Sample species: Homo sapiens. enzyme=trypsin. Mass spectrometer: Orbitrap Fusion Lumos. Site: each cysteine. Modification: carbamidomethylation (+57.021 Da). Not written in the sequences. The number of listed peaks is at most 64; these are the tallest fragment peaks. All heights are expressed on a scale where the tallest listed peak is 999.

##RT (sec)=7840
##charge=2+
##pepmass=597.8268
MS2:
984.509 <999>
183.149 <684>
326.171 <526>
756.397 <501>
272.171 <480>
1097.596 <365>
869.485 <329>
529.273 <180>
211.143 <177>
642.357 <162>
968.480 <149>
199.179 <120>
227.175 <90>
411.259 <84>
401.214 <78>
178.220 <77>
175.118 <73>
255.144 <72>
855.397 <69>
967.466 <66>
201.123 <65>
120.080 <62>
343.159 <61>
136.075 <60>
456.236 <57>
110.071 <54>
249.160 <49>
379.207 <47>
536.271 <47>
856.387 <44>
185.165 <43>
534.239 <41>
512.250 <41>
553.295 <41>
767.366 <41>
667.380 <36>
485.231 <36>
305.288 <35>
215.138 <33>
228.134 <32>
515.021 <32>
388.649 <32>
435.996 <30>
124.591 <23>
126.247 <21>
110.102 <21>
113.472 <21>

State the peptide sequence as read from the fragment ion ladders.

The precursor has m/z 597.8268 and charge 2+, which gives a neutral mass of 1193.639 Da.

Reading the y ions from the C-terminus, with water plus a proton (19.018) as the start:
y1 175.118: +156.100 = R
y2 272.171: +97.053 = P
y3 401.214: +129.043 = E
y4 529.273: +128.059 = Q
y5 642.357: +113.084 = L/I
y6 756.397: +114.040 = N
y7 869.485: +113.088 = L/I
y8 984.509: +115.024 = D
y9 1097.596: +113.087 = L/I
How far from the last y ion to MH+? 97.05 = P

In the b series, reading runs from the N-terminus and begins at a proton (1.007):
b2 211.143: +210.136 = possibly L/I + P
b3 326.171: +115.028 = D
b5 553.295: +227.124 = possibly A + R, or L/I + N, or Q + V

The sequence assigned to this spectrum is PLDINIQEPR, and its computed mass is 1193.640 Da. The mass differences alone cannot distinguish L from I.

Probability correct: 0.99
Ions assigned:
m/z 984.509: y8
m/z 183.149: a2
m/z 326.171: b3
m/z 756.397: y6
m/z 272.171: y2
m/z 1097.596: y9
m/z 869.485: y7
m/z 529.273: y4
m/z 211.143: b2
m/z 642.357: y5
m/z 401.214: y3
m/z 175.118: y1
m/z 255.144: y2-NH3
m/z 343.159: internal DIN
m/z 536.271: b5-NH3
m/z 512.250: y4-NH3
m/z 553.295: b5
m/z 485.231: internal NIQE
m/z 228.134: internal IN